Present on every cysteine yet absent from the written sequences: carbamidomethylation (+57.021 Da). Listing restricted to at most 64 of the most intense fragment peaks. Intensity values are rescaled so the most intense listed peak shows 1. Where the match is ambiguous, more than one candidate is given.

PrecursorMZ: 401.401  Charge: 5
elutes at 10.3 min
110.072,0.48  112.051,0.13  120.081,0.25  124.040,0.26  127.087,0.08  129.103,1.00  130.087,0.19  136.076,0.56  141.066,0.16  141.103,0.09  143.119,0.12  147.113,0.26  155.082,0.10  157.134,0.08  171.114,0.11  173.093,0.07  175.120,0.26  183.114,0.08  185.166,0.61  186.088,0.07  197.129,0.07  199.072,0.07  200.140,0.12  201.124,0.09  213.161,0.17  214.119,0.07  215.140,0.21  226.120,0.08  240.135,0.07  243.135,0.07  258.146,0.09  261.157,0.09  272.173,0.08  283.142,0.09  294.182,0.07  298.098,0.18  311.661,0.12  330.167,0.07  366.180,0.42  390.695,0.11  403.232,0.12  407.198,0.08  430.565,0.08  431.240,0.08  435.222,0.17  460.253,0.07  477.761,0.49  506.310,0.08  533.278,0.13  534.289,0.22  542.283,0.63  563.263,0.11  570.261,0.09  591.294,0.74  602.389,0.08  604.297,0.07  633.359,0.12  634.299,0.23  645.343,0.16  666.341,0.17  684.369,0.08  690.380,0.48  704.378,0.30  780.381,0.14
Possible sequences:
- GM(ox)VICHPGQVKPHDHFK | high, 85%
- another sequence or form | very low, 15%
Molecular formula: C88H135N27O23S2
Theoretical neutral mass: 2001.9666 Da
Share of listed intensity explained: 25%
Backbone bonds with an ion: 5 of 16
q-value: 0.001
Neutral mass: 2001.969 Da
Stretches of unproven order: G1-H6, P7-K11, P12-D14
Fragment assignments: 129.103 -> y1-H2O, 110.072 -> imm(H), 147.113 -> y1, 120.081 -> imm(F), 130.087 -> y1-NH3, 141.066 -> b2-CH4SO, 645.343 -> y11++, 780.381 -> y6, 390.695 -> y6++, 430.565 -> y11+++, 431.240 -> y3, 294.182 -> y2, 240.135 -> b3-CH4SO

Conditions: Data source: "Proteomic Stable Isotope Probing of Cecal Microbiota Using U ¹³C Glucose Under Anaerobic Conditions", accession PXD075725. Conditions of this sample: organism: mouse cecal microbiota; treatment: 100% U-13C glucose labelling; medium: deoxygenated M9 medium with 0.3 g/L sodium thioglycolate; setting: anaerobic incubation. Enzyme used for proteolysis: trypsin. Instrument: Orbitrap Fusion Lumos, HCD.